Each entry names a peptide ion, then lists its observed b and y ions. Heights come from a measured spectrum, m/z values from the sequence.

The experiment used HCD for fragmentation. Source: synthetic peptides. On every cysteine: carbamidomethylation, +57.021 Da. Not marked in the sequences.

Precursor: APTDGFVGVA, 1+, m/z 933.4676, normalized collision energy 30
169.097/0.17 b2; 270.145/0.15 b3; 345.213/0.11 y4; 385.172/0.44 b4; 442.193/0.24 b5; 589.262/1.00 b6; 688.330/0.67 b7; 745.352/0.50 b8;
844.420/0.50 b9; 862.430/0.12 y9

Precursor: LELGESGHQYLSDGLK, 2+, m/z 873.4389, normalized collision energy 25
243.134/0.22 b2; 317.218/0.33 y3; 519.277/0.22 y5; 695.833/0.33 y13^2; 752.376/1.00 y14^2; 795.425/0.22 y7; 923.483/0.11 y8; 951.453/0.11 b9;
1117.564/0.11 y10; 1204.596/0.22 y11; 1227.600/0.11 b11; 1390.660/0.11 y13; 1429.659/0.22 b13

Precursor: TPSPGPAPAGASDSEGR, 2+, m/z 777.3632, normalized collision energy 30
175.119/0.01 y1; 199.108/0.11 b2; 232.140/0.06 y2; 286.140/0.06 b3; 440.214/0.04 b5; 448.215/0.10 y4; 473.715/0.15 y10^2; 557.760/0.09 y12^2;
586.271/0.05 y13^2; 608.304/0.07 b7; 634.797/1.00 y14^2; 650.274/0.03 y6; 678.313/0.32 y15^2; 721.311/0.02 y7; 726.839/0.07 y16^2; 778.333/0.15 y8;
849.370/0.04 y9; 946.422/0.52 y10; 1017.460/0.04 y11; 1106.511/0.01 b13; 1114.512/0.13 y12; 1171.534/0.11 y13; 1268.587/0.14 y14; 1355.619/0.10 y15

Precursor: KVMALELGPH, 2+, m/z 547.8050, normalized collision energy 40
156.077/0.85 y1; 228.171/0.11 b2; 253.130/1.00 y2; 310.151/1.00 y3; 359.211/0.05 b3; 423.235/0.56 y4; 430.248/0.04 b4; 543.332/0.02 b5;
552.278/0.18 y5; 665.362/0.16 y6; 672.375/0.05 b6; 736.399/0.24 y7; 842.480/0.04 b8; 867.439/0.44 y8; 966.508/0.13 y9

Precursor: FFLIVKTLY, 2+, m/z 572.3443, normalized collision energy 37
182.081/0.20 y1; 295.144/1.00 b2; 396.213/0.05 y3; 408.228/0.25 b3; 521.312/0.03 b4; 524.308/0.43 y4; 620.381/0.02 b5; 623.376/0.28 y5;
736.460/0.11 y6; 849.544/0.10 y7

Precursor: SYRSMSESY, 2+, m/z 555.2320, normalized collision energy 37
182.081/1.00 y1; 251.103/0.16 b2; 269.113/0.45 y2; 407.204/0.15 b3; 494.236/0.11 b4; 625.276/0.16 b5; 712.308/0.26 b6; 841.351/0.62 b7;
859.361/0.05 y7; 928.383/0.15 b8

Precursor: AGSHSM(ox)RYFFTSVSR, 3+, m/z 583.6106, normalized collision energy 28
129.066/0.07 b2; 175.119/0.11 y1; 216.098/0.07 b3; 353.157/0.21 b4; 361.219/0.07 y3; 372.166/0.14 b7^2; 440.189/0.11 b5; 448.251/0.32 y4;
453.698/0.21 b8^2; 527.232/0.43 b9^2; 549.299/0.61 y5; 581.804/0.14 y9^2; 600.766/0.18 b10^2; 651.290/0.07 b11^2; 655.322/0.21 y10^2; 696.367/0.54 y6;
698.838/1.00 y11^2; 767.367/0.25 y12^2; 810.883/0.14 y13^2; 839.394/0.07 y14^2; 843.436/0.21 y7; 1006.499/0.07 y8

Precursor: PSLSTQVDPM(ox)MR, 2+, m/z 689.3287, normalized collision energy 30
175.119/0.09 y1; 185.092/0.36 b2; 298.176/0.16 b3; 385.208/0.15 b4; 486.256/0.62 b5; 497.228/0.01 y8^2; 550.248/1.00 y4; 597.286/0.03 y10^2;
614.314/0.11 b6; 665.275/0.27 y5; 713.383/0.05 b7; 764.343/0.27 y6; 828.410/0.38 b8; 892.402/0.24 y7; 993.449/0.29 y8; 1080.481/0.41 y9;
1193.565/0.14 y10; 1280.597/0.17 y11

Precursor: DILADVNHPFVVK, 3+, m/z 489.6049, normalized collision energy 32
147.113/0.61 y1; 229.118/0.89 b2; 246.181/0.45 y2; 295.189/0.02 y5^2; 342.202/0.09 b3; 345.250/0.12 y3; 363.719/0.06 y6^2; 413.239/0.01 b4;
420.740/0.18 y7^2; 470.274/0.27 y8^2; 492.318/0.10 y4; 527.788/0.52 y9^2; 563.306/1.00 y10^2; 589.371/0.95 y5; 619.848/0.81 y11^2; 726.430/0.27 y6;
840.473/0.40 y7; 939.541/0.14 y8; 1054.568/0.26 y9; 1125.605/0.08 y10

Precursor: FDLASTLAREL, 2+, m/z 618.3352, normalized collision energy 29
132.102/0.02 y1; 263.103/0.55 b2; 376.187/0.48 b3; 417.246/0.11 y3; 447.224/0.13 b4; 487.287/0.03 y9^2; 488.283/0.28 y4; 534.256/0.03 b5;
552.788/0.02 b10^2; 601.367/0.23 y5; 702.414/0.34 y6; 748.388/0.01 b7; 789.446/1.00 y7; 860.484/0.64 y8; 973.568/0.25 y9; 975.526/0.04 b9;
1088.595/0.10 y10; 1104.568/0.02 b10

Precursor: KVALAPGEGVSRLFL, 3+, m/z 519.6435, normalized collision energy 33
132.102/0.24 y1; 228.171/0.04 b2; 279.170/0.13 y2; 290.694/0.02 b6^2; 299.208/0.05 b3; 319.205/0.02 b7^2; 367.732/0.02 y6^2; 383.727/0.02 b8^2;
412.237/0.04 b9^2; 412.292/0.15 b4; 483.329/0.75 b5; 537.801/0.23 y10^2; 548.355/0.08 y4; 573.319/0.02 y11^2; 580.382/0.02 b6; 583.338/0.15 b12^2;
635.388/1.00 y5; 637.403/0.26 b7; 639.880/0.15 b13^2; 713.414/0.06 b14^2; 734.456/0.15 y6; 766.446/0.09 b8; 791.477/0.65 y7; 823.467/0.26 b9;
920.520/0.09 y8; 922.536/0.01 b10; 977.541/0.17 y9; 1074.594/0.02 y10

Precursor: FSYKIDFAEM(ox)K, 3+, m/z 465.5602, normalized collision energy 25
147.113/0.03 y1; 235.108/0.16 b2; 247.618/0.02 y4^2; 294.148/0.10 y2; 321.152/0.03 y5^2; 377.692/0.05 b6^2; 423.191/0.07 y3; 494.228/0.16 y4;
499.255/0.18 y8^2; 526.266/0.02 b4; 580.786/0.46 y9^2; 624.302/1.00 y10^2; 639.350/0.03 b5; 641.296/0.11 y5; 754.377/0.08 b6; 756.323/0.14 y6;
869.407/0.18 y7; 901.445/0.03 b7; 997.502/0.03 y8

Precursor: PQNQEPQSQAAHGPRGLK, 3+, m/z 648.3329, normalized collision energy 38
147.113/0.12 y1; 226.119/1.00 b2; 317.218/0.04 y3; 340.162/0.20 b3; 382.730/0.16 y7^2; 418.248/0.04 y8^2; 453.767/0.04 y9^2; 468.220/0.13 b4;
561.312/0.15 y11^2; 570.372/0.18 y5; 597.263/0.47 b5; 625.342/0.04 y12^2; 627.394/0.84 y6; 673.868/0.88 y13^2; 738.389/0.13 y14^2; 764.453/0.54 y7;
802.419/0.06 y15^2; 822.374/0.04 b7; 835.490/0.45 y8; 842.401/0.11 b16^2; 859.440/0.15 y16^2; 906.527/0.42 y9; 1034.585/0.13 y10; 1121.617/0.31 y11;
1249.676/0.04 y12; 1346.729/0.30 y13

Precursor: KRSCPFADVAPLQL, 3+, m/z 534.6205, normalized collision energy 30
132.102/0.17 y1; 260.160/0.07 y2; 424.216/0.02 b7^2; 470.297/0.02 y4; 481.729/0.10 b8^2; 531.263/0.18 b9^2; 532.266/0.03 b4; 566.782/1.00 b10^2;
615.308/0.20 b11^2; 671.850/0.30 b12^2; 735.880/0.11 b13^2; 847.424/0.02 b7; 962.451/0.02 b8; 1061.520/0.02 b9; 1132.557/0.07 b10